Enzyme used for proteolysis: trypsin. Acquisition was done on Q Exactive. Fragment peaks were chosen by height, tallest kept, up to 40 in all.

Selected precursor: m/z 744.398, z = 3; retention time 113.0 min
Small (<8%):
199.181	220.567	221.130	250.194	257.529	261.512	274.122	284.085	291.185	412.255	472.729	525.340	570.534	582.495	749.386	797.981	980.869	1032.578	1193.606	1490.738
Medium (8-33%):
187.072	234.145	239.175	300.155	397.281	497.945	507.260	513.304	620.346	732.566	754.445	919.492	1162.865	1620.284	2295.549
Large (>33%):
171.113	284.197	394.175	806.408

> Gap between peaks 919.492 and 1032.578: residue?
Gap 113.086: leucine or isoleucine (L/I), residue mass 113.084.

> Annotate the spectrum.
806.408 (y(7)), 394.175 (y(3)), 284.197 (b(3)), 171.113 (b(2)), 919.492 (y(8)), 507.260 (y(4)), 397.281 (b(4)), 234.145 (y(2)), 300.155 (int. LGE), 187.072 (int. GE), 620.346 (y(5)), 754.445 (b(9)), 1032.578 (y(9)), 749.386 (y(6)), 525.340 (b(6)), 274.122 (int. C(+57.02)L)

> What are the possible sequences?
AVLIGATGAVGEC(+57.02)LLGELLC(+57.02)SK (99%)